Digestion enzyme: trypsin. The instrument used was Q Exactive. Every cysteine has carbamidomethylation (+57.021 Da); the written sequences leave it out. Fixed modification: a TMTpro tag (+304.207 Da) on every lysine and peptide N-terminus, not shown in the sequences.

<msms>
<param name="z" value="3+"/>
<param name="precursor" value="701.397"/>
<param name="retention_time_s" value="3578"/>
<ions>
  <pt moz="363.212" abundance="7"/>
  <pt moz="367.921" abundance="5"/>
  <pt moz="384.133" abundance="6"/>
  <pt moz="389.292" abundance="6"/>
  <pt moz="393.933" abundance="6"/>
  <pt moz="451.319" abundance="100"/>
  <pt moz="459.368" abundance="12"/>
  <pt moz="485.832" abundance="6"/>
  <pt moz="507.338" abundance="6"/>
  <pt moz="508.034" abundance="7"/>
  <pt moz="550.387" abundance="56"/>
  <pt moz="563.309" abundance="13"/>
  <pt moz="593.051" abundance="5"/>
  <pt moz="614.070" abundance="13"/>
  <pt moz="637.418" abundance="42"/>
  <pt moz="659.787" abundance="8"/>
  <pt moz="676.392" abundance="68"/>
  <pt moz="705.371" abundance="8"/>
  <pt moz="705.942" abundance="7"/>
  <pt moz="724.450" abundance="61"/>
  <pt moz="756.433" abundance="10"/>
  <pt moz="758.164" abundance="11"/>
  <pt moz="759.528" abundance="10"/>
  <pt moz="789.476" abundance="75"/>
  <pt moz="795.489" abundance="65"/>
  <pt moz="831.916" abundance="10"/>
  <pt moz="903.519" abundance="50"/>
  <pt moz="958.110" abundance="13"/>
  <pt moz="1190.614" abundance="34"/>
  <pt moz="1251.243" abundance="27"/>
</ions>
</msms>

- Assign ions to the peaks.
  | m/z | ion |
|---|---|
| 451.319 | y(1) +K |
| 550.387 | y(2) +V |
| 637.418 | y(3) +S |
| 724.450 | y(4) +S |
| 795.489 | y(5) +A |
| 563.309 | b(3) +SGN |
| 676.392 | b(4) +I |
| 789.476 | b(5) +I |
| 903.519 | b(6) +N |
| 1190.614 | b(9)-H2O |

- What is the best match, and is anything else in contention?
  SGNIINMSSVASSVK
Posterior probability: 0.99
Other possibilities: nothing close

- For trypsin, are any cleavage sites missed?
  Zero.

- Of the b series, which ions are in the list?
  b3, b4, b5 and b6.

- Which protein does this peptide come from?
  Dehydrogenase/reductase SDR family member 6 (BDH2, Q9BUT1), residues 125 to 139.